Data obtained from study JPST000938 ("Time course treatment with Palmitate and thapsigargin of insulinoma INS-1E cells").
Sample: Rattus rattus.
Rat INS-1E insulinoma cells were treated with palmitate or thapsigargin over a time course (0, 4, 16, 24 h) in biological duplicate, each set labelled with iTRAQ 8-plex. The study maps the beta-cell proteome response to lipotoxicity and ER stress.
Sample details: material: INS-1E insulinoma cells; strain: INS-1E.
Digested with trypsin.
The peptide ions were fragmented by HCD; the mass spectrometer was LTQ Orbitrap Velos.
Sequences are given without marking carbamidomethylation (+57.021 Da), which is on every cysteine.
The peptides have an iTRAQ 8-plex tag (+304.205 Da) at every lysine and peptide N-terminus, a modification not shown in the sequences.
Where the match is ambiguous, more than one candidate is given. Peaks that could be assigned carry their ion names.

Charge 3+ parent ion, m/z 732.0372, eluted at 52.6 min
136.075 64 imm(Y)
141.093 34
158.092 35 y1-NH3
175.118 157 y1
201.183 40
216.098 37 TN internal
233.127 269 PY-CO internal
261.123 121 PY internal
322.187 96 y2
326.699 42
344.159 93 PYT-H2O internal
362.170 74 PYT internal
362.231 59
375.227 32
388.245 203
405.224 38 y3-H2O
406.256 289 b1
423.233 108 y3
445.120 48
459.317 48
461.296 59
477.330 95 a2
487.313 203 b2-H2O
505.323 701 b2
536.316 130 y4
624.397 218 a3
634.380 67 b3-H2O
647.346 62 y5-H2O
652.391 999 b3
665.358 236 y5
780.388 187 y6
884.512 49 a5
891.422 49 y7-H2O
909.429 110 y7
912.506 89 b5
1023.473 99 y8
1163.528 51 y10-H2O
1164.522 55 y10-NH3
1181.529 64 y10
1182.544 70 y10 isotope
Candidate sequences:
#1 TVFPYTGTNEDELTFR, very high
Calculated mass: 2193.0897 Da; Mass error: +0.0 ppm; Bond coverage: 13 of 15; From protein: CD2-associated protein (Cd2ap, F1LRS8); Location: 276-291; Precursor neutral mass: 2193.090 Da; Residues the ladder does not order: P4-Y5, G7-T8